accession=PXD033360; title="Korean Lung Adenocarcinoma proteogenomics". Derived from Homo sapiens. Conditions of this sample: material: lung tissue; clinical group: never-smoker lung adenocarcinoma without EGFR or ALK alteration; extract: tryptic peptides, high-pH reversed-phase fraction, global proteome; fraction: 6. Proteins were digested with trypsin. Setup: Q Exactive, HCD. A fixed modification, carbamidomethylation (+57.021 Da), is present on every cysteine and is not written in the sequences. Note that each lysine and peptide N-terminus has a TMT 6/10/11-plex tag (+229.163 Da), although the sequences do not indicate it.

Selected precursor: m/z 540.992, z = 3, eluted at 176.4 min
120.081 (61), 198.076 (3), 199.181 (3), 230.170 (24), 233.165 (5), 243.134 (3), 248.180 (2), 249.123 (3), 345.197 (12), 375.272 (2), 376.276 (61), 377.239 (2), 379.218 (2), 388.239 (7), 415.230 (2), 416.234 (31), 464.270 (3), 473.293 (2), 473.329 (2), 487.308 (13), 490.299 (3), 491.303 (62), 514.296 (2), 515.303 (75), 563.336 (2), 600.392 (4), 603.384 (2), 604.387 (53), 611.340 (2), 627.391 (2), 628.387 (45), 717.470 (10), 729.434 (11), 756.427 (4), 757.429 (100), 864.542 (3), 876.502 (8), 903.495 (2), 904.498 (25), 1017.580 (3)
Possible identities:
  DAVIEFLLDK (confidence 0.99)
Elemental formula: C70[13C]8H127N13[15N]2O21 | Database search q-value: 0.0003 | Protein: Replication termination factor 2 (RTF2, Q9BY42) | Residues: 60-69 | Order not shown by the fragments: none
Matched peaks:
120.081 61 F immonium
198.076 3 unassigned
199.181 3 unassigned
230.170 24 tag ion
233.165 5 unassigned
243.134 3 internal-IE
248.180 2 unassigned
249.123 3 unassigned
345.197 12 b1
375.272 2 unassigned
376.276 61 y1
377.239 2 unassigned
379.218 2 unassigned
388.239 7 a2
415.230 2 unassigned
416.234 31 b2
464.270 3 unassigned
473.293 2 y2-H2O
473.329 2 unassigned
487.308 13 a3
490.299 3 unassigned
491.303 62 y2
514.296 2 unassigned
515.303 75 b3
563.336 2 unassigned
600.392 4 a4
603.384 2 unassigned
604.387 53 y3
611.340 2 unassigned
627.391 2 unassigned
628.387 45 b4
717.470 10 y4
729.434 11 a5
756.427 4 unassigned
757.429 100 b5
864.542 3 y5
876.502 8 a6
903.495 2 unassigned
904.498 25 b6
1017.580 3 b7